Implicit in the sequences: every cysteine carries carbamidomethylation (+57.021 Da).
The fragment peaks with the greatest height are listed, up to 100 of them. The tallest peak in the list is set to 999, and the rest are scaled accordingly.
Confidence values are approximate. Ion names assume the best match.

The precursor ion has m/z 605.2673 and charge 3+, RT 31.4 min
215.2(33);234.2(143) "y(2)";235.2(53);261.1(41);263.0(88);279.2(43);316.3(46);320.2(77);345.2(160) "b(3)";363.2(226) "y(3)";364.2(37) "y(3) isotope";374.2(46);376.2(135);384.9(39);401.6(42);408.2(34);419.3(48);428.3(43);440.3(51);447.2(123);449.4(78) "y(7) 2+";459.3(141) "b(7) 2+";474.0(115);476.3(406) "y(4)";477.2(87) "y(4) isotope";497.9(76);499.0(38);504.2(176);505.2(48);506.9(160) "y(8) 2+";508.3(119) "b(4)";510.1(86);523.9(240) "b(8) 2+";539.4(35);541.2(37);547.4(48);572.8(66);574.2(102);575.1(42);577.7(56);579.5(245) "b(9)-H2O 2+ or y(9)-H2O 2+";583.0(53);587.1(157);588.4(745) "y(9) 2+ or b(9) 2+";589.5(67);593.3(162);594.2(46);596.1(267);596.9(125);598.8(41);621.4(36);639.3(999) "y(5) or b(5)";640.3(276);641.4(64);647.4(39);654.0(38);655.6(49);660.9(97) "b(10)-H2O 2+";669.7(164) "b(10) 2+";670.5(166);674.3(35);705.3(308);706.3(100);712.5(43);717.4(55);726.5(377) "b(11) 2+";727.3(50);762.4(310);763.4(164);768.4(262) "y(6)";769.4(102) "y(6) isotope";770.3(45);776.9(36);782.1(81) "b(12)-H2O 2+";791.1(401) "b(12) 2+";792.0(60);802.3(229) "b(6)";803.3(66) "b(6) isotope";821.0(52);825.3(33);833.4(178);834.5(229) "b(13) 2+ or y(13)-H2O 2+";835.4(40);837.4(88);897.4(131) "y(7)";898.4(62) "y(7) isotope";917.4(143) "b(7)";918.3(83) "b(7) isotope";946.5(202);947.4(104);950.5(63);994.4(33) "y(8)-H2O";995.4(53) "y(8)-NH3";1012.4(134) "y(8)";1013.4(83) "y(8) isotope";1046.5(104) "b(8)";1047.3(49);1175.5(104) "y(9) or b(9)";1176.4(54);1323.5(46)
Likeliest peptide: KTDYMYDEEYLESK
How sure: 99%
PTMs: none | Precursor error: +2.0 ppm | Intensity explained: 55% | Cleavages seen: 8 of 13 | Observed mass: 1812.780 Da

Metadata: Sample conditions: run type: standard; material: synthetic tryptic peptide pool. Spectra were recorded on Orbitrap Fusion ETD using CID fragmentation. MS2 resolution: low (0.5 m/z tolerance). No biological sample was used; the peptides were synthesised.